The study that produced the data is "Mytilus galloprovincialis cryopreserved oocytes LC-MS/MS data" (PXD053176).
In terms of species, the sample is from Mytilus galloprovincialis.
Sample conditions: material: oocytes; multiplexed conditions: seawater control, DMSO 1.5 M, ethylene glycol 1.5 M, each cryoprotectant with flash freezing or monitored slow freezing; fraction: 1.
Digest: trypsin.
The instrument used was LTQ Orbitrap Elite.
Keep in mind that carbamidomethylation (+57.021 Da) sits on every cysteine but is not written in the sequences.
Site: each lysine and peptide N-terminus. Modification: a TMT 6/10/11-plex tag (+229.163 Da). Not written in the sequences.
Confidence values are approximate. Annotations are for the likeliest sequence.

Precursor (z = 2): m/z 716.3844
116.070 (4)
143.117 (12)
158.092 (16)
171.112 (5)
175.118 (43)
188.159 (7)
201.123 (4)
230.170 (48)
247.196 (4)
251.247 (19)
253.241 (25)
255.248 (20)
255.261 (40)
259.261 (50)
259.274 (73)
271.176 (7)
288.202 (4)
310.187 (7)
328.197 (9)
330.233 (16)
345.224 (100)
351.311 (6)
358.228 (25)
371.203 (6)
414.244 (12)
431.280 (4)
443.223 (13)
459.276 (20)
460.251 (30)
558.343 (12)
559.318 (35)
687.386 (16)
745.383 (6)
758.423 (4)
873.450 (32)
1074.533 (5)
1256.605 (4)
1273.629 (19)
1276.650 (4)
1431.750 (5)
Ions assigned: 175.118 is y1 +R, 288.202 is y2 +L, 345.224 is y3 +G, 460.251 is y4 +N(+0.98), 559.318 is y5 +V, 745.383 is y7 +AD, 1074.533 is y10 +TVE, 358.228 is b1 +Q, 459.276 is b2 +T, 558.343 is b3 +V, 687.386 is b4 +E, 758.423 is b5 +A, 873.450 is b6 +D, 158.092 is y1-NH3, 271.176 is y2-NH3, 328.197 is y3-NH3, 443.223 is y4-NH3, 330.233 is a1, 431.280 is a2, 143.117 is internal GL-CO, 171.112 is internal GL, 201.123 is internal TV, 230.170 is whole tag
Leading candidate: QTVEADVN(+0.98)GLR
ID confidence: near certain
Mods: deamidation on N8; Monoisotopic mass: 1430.7568 Da; Error: -1.8 ppm; Measured neutral mass: 1430.754 Da